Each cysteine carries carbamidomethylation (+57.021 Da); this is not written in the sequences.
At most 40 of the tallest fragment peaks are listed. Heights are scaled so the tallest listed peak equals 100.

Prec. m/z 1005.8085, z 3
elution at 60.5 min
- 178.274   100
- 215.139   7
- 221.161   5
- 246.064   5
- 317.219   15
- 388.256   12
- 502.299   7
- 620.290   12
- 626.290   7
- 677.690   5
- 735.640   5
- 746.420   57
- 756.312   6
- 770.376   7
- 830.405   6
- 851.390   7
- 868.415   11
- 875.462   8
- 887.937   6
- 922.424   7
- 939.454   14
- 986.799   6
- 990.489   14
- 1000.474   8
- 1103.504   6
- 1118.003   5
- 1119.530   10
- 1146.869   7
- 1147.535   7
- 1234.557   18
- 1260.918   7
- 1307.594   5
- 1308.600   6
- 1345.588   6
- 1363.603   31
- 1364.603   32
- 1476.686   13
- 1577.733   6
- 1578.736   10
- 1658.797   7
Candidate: NPNSNVELAGGNASLTIEDEDEPFNAGIK
Conf.: almost certain, 99%
Runners-up: none found
Theoretical neutral mass: 3014.4105 Da | Share of listed intensity explained: 59% | Bond coverage: 14 of 28 | Protein's organism: Saccharomyces cerevisiae
Identified fragments:
317.219: y(3)+ +GIK
388.256: y(4)+ +A
502.299: y(5)+ +N
746.420: y(7)+ +PF
875.462: y(8)+ +E
990.489: y(9)+ +D
1119.530: y(10)+ +E
1234.557: y(11)+ +D
1363.603: y(12)+ +E
1476.686: y(13)+ +I
1577.733: y(14)+ +T
626.290: b(6)+
868.415: b(8)+ +EL
939.454: b(9)+ +A
1345.588: y(12)-H2O+
851.390: b(8)-NH3+
922.424: b(9)-NH3+
1307.594: b(14)-H2O+
215.139: int. LT
1308.600: b(14)-H2O+ 13C
1364.603: y(12)+ 13C
1578.736: y(14)+ 13C

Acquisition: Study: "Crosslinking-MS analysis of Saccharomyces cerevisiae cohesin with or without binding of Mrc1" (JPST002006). The specimen is from Saccharomyces cerevisiae. Sample conditions: material: purified proteins (cohesin, Tof1-Csm3, Chl1); treatment: with Mrc1; extract: size exclusion chromatography crosslink enrichment; fraction: SEC fraction 7. Protease: trypsin. The spectra were recorded on Orbitrap Fusion Lumos.